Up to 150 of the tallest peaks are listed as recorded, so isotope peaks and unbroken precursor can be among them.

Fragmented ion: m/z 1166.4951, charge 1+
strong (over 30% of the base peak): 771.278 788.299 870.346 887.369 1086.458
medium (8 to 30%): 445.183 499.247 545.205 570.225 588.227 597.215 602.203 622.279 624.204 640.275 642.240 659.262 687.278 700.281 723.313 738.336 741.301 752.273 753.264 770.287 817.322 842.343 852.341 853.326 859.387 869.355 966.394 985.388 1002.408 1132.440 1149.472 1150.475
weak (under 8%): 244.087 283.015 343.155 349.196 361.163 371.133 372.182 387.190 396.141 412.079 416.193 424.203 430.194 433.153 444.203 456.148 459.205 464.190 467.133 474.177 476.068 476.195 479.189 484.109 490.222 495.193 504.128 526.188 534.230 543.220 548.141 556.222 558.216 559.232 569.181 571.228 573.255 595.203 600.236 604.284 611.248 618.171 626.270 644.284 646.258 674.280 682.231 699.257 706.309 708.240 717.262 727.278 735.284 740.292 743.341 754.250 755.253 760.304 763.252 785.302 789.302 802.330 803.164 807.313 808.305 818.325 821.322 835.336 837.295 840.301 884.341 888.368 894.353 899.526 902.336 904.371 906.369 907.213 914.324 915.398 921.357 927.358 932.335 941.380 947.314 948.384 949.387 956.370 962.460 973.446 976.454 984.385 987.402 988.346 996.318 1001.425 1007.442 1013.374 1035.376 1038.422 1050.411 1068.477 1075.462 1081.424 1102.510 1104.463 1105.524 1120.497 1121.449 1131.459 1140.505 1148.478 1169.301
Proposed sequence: AENETNEVNF (99%)
Elemental formula: C48H71N13O21; Monoisotopic mass: 1165.4887 Da; Share of listed intensity explained: 45%; Backbone bonds with an ion: 8 of 9; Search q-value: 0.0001; Protein match: Elongin-C (ELOC, Q15369); Protein positions: 53-62; Taxon: Homo sapiens; Precursor neutral mass: 1165.488 Da
Peak labels: 622.279: y5, 723.313: y6 +T, 852.341: y7 +E, 966.394: y8 +N, 545.205: b5, 659.262: b6 +N, 788.299: b7 +E, 887.369: b8 +V, 1001.425: b9 +N, 490.222: y4-18, 604.284: y5-18, 706.309: y6-17, 835.336: y7-17, 948.384: y8-18, 642.240: b6-17, 770.287: b7-18, 771.278: b7-17, 869.355: b8-18, 870.346: b8-17, 984.385: b9-17, 760.304: a7, 1148.478: prec-18, 1149.472: prec-17, 244.087: int(EN), 343.155: int(NEV), 444.203: int(TNEV), 474.177: int(ENET), 789.302: b7 isotope, 888.368: b8 isotope, 949.387: y8-18 isotope, 1150.475: prec-17 isotope

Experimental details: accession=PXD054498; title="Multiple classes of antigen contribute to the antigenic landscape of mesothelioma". Sample from Homo sapiens. Sample details: material: pleural effusion cells; clinical group: epithelioid malignant pleural mesothelioma; extract: HLA class I peptides (W6/32 immunoprecipitation). Data were acquired on peptides that had not been treated with a protease. The instrument used was Bruker Daltonics timsTOF series.